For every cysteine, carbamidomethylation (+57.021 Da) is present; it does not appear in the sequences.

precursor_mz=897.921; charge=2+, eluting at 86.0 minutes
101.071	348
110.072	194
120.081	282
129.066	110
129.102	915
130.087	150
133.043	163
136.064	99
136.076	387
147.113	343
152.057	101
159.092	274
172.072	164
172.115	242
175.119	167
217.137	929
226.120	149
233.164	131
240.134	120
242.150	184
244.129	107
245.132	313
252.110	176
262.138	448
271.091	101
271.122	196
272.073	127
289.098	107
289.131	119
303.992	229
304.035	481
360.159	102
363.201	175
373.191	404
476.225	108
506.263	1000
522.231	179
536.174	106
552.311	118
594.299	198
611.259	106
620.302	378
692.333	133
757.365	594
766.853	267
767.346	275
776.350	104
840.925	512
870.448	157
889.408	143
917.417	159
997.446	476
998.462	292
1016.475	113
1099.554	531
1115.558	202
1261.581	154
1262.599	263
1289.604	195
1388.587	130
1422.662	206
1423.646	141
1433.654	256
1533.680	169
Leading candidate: MLQCYTQIHNPFDK
Confidence: 0.99
Mods: only the fixed ones | Molecular formula: C79H119N21O23S2 | Calculated monoisotopic mass: 1793.8229 Da | Explained intensity: 58% | Backbone bonds with an ion: 10 of 13 | From protein: Cell division protein (tou1, A0AAI8MP81) | Organism: Helicobacter cinaedi | Precursor neutral mass: 1793.827 Da | Stretches of unproven order: M1-L2, T6-Q7, P11-F12
Labelled peaks:
- 101.071: immonium Q
- 110.072: immonium H
- 120.081: immonium F
- 129.102: y1-H2O
- 130.087: y1-NH3
- 133.043: immonium C(cam)
- 136.076: immonium Y
- 147.113: y1
- 217.137: a2
- 242.150: internal LQ
- 244.129: y2-H2O
- 245.132: b2
- 252.110: internal HN
- 262.138: y2
- 289.098: internal QC
- 373.191: b3
- 506.263: y4
- 620.302: y5
- 757.365: y6
- 766.853: y12-H2O 2+
- 767.346: b12 2+
- 870.448: y7
- 889.408: precursor-NH3 2+
- 1099.554: y9
- 1262.599: y10
- 1422.662: y11
- 1533.680: b12

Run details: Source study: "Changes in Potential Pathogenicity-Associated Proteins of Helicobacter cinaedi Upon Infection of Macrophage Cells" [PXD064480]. Organism(s): Helicobacter cinaedi CCUG 18818 = ATCC BAA-847. Proteome of Helicobacter cinaedi strain BAA-847 was profiled under standard culture conditions and after 24 h infection of M1-type macrophages derived from donor blood, to find proteins linked to pathogenicity and foam cell formation. Conditions of this sample: strain: ATCC BAA-847. For digestion, trypsin was used. Instrument for these spectra: Q Exactive HF.